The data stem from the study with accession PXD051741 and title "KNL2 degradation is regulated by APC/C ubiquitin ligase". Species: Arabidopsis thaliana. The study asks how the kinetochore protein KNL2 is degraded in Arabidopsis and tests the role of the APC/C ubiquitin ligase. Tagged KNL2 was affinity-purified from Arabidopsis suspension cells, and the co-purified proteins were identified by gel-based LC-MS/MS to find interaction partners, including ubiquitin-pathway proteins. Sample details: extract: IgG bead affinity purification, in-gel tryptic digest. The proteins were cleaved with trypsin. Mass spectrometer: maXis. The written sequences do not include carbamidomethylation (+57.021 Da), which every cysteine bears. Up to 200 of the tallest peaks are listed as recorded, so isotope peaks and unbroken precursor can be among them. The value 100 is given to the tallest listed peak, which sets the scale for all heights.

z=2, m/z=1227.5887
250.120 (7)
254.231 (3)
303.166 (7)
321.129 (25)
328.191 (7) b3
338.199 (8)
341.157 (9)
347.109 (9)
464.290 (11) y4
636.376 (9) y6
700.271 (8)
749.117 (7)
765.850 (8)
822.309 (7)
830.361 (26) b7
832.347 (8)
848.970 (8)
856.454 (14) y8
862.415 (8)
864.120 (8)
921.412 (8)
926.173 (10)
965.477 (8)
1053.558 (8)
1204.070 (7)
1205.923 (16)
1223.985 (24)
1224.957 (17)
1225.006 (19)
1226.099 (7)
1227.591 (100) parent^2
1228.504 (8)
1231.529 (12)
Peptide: VLDEPEM[+15.9949]PEISENVGYTAAFVK
Chance of being right: 0.60
Also possible: other (0.40)
Neutral mass: 2453.163 Da